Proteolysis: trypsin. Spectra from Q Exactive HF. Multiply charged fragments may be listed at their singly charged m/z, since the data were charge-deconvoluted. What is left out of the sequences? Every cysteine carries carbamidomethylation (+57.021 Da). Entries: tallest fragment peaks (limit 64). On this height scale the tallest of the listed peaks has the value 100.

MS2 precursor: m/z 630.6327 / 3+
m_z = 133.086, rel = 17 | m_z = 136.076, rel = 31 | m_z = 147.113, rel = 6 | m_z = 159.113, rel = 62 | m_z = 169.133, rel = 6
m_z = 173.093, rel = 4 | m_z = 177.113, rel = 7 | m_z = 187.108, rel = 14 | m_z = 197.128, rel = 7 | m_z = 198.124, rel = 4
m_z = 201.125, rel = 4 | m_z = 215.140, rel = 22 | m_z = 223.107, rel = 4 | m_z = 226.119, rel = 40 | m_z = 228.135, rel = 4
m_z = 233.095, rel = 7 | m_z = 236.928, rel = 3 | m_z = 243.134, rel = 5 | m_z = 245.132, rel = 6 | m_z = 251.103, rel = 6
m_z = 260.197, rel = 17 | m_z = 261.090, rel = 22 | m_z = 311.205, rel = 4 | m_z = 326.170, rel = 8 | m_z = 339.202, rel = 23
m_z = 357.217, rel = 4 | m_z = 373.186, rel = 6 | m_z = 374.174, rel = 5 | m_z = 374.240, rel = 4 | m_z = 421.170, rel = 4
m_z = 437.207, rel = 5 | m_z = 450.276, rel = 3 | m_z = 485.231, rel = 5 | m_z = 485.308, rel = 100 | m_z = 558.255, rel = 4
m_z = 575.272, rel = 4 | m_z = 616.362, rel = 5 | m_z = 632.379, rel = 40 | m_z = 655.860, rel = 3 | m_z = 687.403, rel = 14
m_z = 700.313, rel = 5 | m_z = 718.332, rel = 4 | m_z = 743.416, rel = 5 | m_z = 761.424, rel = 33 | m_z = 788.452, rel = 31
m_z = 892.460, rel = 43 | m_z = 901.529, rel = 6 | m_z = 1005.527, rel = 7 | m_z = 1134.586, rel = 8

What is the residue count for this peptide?
The peptide is 16 residues long.

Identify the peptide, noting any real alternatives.
1. SVYSSTMELMEFPQIK (0.90)

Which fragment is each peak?
- imm(Y), 136.076
- y1, 147.113
- a2, 159.113
- b2, 187.108
- internal-PQ-CO, 198.124
- internal-EL-CO, 215.140
- internal-YS-CO, 223.107
- internal-PQ, 226.119
- internal-TM, 233.095
- internal-EL, 243.134
- internal-LM, 245.132
- internal-YS, 251.103
- y2, 260.197
- internal-ME, 261.090
- internal-PQI, 339.202
- internal-FPQ, 373.186
- internal-MEL, 374.174
- b4, 437.207
- y4, 485.308
- y5, 632.379
- y6-H2O, 743.416
- y6, 761.424
- y7, 892.460
- y9, 1134.586

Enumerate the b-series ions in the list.
b2 and b4.

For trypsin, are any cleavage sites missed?
No missed sites.